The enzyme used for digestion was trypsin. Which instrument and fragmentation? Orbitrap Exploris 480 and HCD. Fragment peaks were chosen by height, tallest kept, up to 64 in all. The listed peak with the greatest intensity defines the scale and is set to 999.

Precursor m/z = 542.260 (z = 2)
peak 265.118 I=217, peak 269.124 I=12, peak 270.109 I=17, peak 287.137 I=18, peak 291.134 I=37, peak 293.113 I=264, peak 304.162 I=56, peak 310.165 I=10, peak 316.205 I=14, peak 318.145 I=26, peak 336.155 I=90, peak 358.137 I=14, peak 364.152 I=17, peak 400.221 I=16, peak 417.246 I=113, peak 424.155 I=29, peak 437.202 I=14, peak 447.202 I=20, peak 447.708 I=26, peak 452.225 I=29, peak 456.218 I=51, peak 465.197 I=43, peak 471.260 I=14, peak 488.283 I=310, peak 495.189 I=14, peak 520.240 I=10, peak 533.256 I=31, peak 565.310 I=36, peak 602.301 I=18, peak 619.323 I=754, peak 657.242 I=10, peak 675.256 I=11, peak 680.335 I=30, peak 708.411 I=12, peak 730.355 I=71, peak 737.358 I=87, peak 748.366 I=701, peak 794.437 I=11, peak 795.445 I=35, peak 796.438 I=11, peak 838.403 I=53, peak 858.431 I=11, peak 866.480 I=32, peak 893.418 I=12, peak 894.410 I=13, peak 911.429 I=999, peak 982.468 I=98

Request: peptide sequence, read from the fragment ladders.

Taking the precursor at m/z 542.260 with its charge of 2+, we get a neutral mass of 1082.505 Da.

Starting from water plus a proton (19.018), the y series reads from the C-terminus:
y2 304.162: +285.144 = possibly E + R, or V + W (order not shown)
y3 417.246: +113.084 = L/I
y4 488.283: +71.037 = A
y5 619.323: +131.040 = M
y6 748.366: +129.043 = E
y7 911.429: +163.063 = Y
y8 982.468: +71.039 = A
The gap from the last y ion to the whole peptide (MH+) is 101.04, which corresponds to T

b ladder, read from the N-terminal end, beginning with a proton (1.007):
b? 336.155: +335.148 = residues left unassigned
b? 465.197: +129.042 = E

The steps fix TAYEMAL[285.144], where a mass stands for residues that they leave open. Read L as L or I.

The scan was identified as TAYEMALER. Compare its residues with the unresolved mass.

The gap of 285.144 is ER, calculated 285.144.
The peptide's calculated mass is 1082.507 Da.

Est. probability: 99%
Explained peaks:
| m/z | ion |
|---|---|
| 304.162 | y2 |
| 417.246 | y3 |
| 488.283 | y4 |
| 619.323 | y5 |
| 310.165 | y5²⁺ |
| 748.366 | y6 |
| 911.429 | y7 |
| 456.218 | y7²⁺ |
| 982.468 | y8 |
| 336.155 | b3 |
| 465.197 | b4 |
| 287.137 | y2-NH3 |
| 400.221 | y3-NH3 |
| 471.260 | y4-NH3 |
| 602.301 | y5-NH3 |
| 730.355 | y6-H2O |
| 893.418 | y7-H2O |
| 894.410 | y7-NH3 |
| 447.708 | y7-NH3²⁺ |
| 318.145 | b3-H2O |
| 437.202 | a4 |
| 533.256 | precursor-H2O²⁺ |
| 265.118 | internal YE-CO |
| 293.113 | internal YE |
| 364.152 | internal AYE |
| 424.155 | internal YEM |
| 495.189 | internal AYEM |
Further peaks fit a co-eluting peptide: NQDSTELTGDINYR (3+), giving b3 358.137, y3 452.225, y4 565.310, b6 675.256, y5 680.335, y6 737.358, y7 838.403